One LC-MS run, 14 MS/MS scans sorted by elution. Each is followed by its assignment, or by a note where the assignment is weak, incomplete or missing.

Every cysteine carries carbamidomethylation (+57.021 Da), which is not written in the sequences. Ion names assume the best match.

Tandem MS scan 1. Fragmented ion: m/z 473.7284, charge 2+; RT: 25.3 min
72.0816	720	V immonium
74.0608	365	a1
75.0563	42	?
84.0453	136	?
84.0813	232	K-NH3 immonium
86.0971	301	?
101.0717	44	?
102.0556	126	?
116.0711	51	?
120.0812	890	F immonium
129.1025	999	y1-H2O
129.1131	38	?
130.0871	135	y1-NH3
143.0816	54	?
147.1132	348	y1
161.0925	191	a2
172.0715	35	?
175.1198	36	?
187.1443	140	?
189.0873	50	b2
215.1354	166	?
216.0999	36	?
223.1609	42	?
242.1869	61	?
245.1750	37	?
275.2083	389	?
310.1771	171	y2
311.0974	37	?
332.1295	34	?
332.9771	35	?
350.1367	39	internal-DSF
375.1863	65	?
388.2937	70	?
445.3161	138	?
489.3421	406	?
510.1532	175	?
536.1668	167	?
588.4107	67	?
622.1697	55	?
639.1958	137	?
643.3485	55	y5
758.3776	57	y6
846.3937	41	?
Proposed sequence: TSDSFVYK (70%) or another sequence or form (30%)

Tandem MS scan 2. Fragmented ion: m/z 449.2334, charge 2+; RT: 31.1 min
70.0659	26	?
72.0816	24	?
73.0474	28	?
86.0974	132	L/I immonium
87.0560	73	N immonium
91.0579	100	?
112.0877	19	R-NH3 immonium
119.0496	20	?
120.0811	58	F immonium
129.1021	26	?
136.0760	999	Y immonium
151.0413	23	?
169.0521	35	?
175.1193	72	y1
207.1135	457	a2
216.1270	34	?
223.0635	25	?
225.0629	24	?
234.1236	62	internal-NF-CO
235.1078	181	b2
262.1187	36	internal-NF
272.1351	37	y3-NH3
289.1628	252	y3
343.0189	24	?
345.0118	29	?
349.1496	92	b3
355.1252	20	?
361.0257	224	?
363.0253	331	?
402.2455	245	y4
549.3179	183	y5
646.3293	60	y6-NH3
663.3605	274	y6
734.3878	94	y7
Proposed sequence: YANFIGGR (99%)

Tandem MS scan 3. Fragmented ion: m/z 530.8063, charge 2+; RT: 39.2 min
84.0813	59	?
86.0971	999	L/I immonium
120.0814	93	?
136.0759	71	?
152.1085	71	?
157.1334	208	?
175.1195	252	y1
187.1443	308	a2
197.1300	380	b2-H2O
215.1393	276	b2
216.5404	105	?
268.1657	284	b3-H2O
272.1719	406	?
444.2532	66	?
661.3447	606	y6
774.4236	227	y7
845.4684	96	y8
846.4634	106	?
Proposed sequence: LTALGGQMLR as its M+1 isotope (90%)

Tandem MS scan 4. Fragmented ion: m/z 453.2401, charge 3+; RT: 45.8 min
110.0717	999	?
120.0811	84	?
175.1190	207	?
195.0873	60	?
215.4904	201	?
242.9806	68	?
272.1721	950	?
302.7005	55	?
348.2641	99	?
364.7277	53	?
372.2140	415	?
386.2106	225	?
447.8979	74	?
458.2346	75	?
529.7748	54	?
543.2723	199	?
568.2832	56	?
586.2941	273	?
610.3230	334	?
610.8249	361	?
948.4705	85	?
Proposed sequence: no confident match

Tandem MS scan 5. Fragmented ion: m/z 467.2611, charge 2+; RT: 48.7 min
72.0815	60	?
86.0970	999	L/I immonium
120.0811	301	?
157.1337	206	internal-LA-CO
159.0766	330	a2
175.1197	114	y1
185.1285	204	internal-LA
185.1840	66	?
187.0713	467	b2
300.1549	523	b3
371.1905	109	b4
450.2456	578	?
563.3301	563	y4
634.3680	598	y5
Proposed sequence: ADLAKIM(+15.99)R (95%)

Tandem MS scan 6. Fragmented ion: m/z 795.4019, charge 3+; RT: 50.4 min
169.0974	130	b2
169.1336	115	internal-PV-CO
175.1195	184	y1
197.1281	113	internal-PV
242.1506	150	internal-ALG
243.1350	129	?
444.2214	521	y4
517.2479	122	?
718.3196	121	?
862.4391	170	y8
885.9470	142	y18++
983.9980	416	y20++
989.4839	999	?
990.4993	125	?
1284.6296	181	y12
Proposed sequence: APFTPVAGSSALGLDHGYVVPGDR as its M+1 isotope (90%)

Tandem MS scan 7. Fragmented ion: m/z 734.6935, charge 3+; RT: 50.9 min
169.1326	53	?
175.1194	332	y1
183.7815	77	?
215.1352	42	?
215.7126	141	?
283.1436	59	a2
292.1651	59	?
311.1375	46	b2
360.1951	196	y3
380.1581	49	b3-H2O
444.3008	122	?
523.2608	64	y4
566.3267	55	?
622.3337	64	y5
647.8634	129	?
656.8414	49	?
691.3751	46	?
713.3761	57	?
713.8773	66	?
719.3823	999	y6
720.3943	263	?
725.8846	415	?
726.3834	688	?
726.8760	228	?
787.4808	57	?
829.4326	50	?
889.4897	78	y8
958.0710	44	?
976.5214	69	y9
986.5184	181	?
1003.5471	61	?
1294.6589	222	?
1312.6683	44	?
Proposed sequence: YFSINQDQSAASGLPVYNAR as its M+1 isotope (90%)

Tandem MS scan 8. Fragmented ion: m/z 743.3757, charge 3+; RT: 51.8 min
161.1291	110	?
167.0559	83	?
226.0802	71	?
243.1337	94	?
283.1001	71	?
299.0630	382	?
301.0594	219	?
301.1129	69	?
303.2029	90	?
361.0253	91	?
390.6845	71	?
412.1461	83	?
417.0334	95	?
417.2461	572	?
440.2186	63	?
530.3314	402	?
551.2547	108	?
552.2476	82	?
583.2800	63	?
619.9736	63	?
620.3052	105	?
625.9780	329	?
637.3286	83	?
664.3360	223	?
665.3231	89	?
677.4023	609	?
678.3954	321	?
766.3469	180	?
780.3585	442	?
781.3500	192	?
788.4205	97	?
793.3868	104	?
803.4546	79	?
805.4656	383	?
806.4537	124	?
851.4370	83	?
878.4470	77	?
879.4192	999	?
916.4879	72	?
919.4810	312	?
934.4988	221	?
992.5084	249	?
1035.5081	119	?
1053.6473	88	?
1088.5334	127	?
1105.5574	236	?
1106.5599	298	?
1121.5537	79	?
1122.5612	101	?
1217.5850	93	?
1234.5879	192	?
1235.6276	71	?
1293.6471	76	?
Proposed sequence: not identified

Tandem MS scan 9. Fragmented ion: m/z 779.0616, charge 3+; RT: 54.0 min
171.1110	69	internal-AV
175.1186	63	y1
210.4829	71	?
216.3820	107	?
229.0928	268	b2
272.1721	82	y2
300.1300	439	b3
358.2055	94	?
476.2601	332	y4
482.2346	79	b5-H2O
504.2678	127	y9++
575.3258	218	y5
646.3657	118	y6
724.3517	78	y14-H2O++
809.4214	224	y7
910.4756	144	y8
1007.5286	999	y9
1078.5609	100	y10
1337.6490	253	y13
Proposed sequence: NNAVTITGVQN(+0.98)GSAPTYAVGFPR (90%)

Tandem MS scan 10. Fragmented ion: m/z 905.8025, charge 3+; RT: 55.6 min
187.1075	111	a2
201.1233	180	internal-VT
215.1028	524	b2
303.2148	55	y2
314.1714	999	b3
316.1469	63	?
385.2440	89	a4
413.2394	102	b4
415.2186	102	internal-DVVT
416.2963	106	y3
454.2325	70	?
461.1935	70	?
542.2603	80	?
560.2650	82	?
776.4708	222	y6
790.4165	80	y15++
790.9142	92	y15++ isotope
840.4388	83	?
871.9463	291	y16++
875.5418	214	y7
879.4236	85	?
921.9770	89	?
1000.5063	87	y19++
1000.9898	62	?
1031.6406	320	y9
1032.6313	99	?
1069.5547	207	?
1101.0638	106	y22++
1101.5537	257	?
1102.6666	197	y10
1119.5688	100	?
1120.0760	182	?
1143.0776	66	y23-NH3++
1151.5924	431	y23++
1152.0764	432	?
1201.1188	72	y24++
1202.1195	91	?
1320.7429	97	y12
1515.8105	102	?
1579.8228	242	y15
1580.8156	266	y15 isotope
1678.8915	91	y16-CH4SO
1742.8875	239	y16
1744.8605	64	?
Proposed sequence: VDVVTGGSSAVYGSDAM(+15.99)AGVVNFVLKR as its M+1 isotope (99%)

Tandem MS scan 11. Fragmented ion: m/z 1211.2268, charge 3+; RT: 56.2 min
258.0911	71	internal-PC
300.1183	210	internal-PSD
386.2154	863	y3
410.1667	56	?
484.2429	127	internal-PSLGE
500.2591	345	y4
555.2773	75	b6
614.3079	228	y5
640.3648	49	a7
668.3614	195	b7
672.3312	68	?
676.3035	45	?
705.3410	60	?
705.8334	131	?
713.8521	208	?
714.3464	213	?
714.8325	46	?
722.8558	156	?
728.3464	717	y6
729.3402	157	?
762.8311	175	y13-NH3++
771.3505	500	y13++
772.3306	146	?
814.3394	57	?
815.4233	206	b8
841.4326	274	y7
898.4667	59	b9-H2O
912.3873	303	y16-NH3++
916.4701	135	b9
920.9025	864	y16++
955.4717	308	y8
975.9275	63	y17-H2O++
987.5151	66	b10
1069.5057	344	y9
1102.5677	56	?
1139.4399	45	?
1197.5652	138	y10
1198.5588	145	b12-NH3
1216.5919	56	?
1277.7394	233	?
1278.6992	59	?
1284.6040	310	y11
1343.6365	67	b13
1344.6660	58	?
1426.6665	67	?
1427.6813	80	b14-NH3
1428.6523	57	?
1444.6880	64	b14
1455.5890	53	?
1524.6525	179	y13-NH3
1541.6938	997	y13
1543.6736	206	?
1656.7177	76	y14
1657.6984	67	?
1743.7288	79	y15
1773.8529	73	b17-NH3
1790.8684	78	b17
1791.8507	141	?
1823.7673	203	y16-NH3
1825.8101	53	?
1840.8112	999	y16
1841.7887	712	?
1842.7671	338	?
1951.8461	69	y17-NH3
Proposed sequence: APSLGELFTANNQTFAQPSDPCSQNNINNNPNR as its M+1 isotope (98%)

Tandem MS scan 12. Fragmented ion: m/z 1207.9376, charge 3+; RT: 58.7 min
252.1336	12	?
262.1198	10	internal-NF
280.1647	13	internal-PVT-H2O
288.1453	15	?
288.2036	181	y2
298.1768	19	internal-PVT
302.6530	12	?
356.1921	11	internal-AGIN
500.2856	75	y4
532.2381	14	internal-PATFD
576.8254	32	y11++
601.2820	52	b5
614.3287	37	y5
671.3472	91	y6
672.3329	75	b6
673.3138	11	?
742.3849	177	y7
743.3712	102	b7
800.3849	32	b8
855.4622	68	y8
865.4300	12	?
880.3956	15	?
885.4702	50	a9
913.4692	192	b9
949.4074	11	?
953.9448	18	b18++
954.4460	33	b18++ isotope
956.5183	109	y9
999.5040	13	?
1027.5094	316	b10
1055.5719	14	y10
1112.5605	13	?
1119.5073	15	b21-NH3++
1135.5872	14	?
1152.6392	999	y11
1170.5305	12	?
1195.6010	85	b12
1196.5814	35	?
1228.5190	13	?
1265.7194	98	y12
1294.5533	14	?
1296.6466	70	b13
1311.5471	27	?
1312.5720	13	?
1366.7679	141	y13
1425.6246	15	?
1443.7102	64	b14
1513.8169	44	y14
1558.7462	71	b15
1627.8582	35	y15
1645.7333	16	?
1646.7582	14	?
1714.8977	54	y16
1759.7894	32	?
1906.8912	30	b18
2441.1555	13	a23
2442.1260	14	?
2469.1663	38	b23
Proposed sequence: RANCVAAGINPATFDSNFSNFTIPVTIAGNPDLR as its M+1 isotope (99%)

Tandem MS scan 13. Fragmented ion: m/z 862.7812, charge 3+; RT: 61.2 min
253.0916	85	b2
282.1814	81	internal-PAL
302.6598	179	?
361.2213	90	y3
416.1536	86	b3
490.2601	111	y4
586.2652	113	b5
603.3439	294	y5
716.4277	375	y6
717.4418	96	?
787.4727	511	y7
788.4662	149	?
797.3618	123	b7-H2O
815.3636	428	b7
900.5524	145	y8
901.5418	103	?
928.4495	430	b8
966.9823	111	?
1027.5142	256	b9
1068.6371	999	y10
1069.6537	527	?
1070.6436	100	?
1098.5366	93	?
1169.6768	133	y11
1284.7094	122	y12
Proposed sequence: DHYGITQIVADSDTPALAILESVR as its M+2 isotope (99%)

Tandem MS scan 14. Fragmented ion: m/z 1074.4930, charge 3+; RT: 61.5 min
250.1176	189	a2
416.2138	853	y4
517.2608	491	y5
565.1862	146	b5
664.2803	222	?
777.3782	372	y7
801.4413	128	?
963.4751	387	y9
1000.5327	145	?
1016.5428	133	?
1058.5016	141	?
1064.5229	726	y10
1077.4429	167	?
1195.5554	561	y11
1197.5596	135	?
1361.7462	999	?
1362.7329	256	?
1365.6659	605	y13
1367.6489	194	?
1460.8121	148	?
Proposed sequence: NYDGDVQSDTVAQ(+0.98)GFGSLGLMTSVLM(+15.99)TPDGK as its M+1 isotope (35%) or NYDGDVQ(+0.98)SDTVAQGFGSLGLMTSVLM(+15.99)TPDGK as its M+1 isotope (35%) or NYDGDVQSDTVAQGFGSLGLMTSVLM(+15.99)TPDGK as its M+2 isotope (15%) or another sequence or form (15%)
Deamidation and a 13C precursor both add about 1 Da.

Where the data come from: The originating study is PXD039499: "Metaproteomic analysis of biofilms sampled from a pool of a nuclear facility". Biofilms were scraped from the walls of a nuclear facility storage pool at four locations. Each sample was analysed once by metaproteomics to identify taxa and compare the functions of the two main genera. The digestion used trypsin. Measured on Q Exactive HF.